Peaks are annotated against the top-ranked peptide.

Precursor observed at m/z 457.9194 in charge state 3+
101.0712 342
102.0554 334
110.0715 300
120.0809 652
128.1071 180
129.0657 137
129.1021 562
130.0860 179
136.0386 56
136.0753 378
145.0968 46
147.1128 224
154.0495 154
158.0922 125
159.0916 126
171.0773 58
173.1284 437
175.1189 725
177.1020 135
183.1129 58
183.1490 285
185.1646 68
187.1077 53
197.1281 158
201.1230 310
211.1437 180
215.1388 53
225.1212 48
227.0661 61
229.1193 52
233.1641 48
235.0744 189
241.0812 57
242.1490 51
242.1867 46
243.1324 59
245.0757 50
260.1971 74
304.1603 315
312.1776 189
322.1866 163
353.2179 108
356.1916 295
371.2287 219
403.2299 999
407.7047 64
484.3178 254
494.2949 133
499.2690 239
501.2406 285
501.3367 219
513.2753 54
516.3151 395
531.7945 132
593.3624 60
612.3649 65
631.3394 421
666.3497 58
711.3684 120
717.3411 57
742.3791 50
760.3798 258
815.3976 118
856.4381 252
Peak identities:
101.0712 → immonium Q
102.0554 → immonium E
158.0922 → y1-NH3
175.1189 → y1
242.1867 → b2
304.1603 → y2
353.2179 → b3-H2O
371.2287 → b3
403.2299 → y3
484.3178 → b4
516.3151 → y4
612.3649 → b5
631.3394 → y5
742.3791 → y6-H2O
760.3798 → y6
856.4381 → b7
Possible identities: {"KLELQEDIVER": "secure, 99%"}
Calculated monoisotopic mass: 1370.7405 Da | Share of listed intensity explained: 39% | Backbone bonds with an ion: 9 of 10 | Species: Mus musculus

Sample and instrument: Organism: Mus musculus. Endogenous KAT6B was tagged at its N-terminus with FLAG-HA by CRISPR editing in mouse E14 embryonic stem cells, and KAT6B with its associated proteins was purified from nuclear extract by anti-FLAG affinity purification to identify interaction partners. Three replicate purifications were analysed. Recorded for this sample: strain: E14 embryonic stem cells; material: nuclear extract; genotype: endogenous N-terminal FLAG-HA-tagged Kat6b; treatment: FLAG affinity purification, bait KAT6B; extract: anti-FLAG pull-down eluate, in-gel trypsin digest. enzyme=trypsin. Acquired on Orbitrap Fusion Lumos with HCD.